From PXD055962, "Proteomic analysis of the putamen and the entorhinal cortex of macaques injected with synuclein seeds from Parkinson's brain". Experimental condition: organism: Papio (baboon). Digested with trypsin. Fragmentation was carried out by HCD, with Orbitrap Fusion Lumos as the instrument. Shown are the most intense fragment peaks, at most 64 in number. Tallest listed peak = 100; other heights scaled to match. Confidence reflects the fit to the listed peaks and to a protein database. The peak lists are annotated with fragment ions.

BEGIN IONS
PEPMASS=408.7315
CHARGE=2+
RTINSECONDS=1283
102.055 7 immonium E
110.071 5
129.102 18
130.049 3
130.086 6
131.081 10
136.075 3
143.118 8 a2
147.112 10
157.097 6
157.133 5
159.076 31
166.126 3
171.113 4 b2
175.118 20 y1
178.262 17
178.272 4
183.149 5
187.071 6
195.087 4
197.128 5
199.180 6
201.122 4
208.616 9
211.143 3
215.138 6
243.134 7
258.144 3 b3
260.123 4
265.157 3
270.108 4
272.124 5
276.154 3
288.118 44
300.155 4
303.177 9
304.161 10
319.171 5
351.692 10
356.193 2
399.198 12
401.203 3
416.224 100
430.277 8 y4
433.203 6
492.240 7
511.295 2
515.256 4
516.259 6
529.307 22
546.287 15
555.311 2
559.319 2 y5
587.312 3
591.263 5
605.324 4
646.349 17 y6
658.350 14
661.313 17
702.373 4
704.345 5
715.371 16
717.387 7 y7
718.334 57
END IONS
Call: VASEALAR (prob. 0.90)
Chemical formula: C34H61N11O12
Theoretical neutral mass: 815.4501 Da
Share of listed intensity explained: 11%
Bond coverage: 5 of 7
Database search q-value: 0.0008
Protein: Inositol polyphosphate 1-phosphatase (INPP1, A0A096NMQ4)
Further peaks fit a co-eluting peptide: TGELPGSR (2+), giving b2 159.076, b3 288.118, y3 319.171, b4 401.203, y4 416.224, y5 529.307, y6 658.350, y7 715.371